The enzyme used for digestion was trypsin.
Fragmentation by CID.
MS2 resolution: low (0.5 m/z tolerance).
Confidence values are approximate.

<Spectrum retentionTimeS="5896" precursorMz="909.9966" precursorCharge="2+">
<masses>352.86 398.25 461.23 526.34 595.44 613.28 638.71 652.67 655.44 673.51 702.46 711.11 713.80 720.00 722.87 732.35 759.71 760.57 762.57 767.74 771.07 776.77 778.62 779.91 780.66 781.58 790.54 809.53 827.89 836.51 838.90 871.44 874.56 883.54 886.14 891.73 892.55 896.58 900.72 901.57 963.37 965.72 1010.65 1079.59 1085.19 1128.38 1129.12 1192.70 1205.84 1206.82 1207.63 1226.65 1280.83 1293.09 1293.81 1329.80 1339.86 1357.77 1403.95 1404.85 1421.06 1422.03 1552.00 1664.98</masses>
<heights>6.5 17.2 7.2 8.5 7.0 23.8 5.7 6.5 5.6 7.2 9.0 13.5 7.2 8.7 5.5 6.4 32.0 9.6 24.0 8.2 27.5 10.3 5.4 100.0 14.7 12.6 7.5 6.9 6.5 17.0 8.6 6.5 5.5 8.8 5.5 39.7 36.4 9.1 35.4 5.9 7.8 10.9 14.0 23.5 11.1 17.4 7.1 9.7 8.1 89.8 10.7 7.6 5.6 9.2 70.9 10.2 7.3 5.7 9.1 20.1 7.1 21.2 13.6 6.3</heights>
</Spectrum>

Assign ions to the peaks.
652.67: y6 | 896.58: y8 +DE | 1010.65: y9 +N | 1206.82: y11 +PV | 1293.81: y12 +S | 1422.03: y13 +Q | 779.91: y14^2 +H | 836.51: y15^2 +I | 398.25: b3 +FIH | 526.34: b4 +Q | 613.28: b5 +S | 809.53: b7 +PV | 1280.83: b11 | 720.00: b13^2 +SA | 1552.00: b14 +L | 776.77: b14^2 | 1664.98: b15 +I | 1403.95: y13-18 | 1404.85: y13-17 | 702.46: y13-18^2 | 771.07: y14-18^2 | 595.44: b5-18 | 1339.86: a12 | 900.72: parent-18^2 | 1207.63: y11 isotope

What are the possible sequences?
FIHQSPVNDELSALIK[+8.0142] (near certain)

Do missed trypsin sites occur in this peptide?
No site was missed.

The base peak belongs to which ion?
m/z 779.91 = y14^2; the last 14 residues (HQSPVNDELSALIK), charge 2+.

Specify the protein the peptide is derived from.
Alkylhydroperoxidase AhpD family protein (NWMN_2371, A0A0H3KIR5), residues 22 to 37.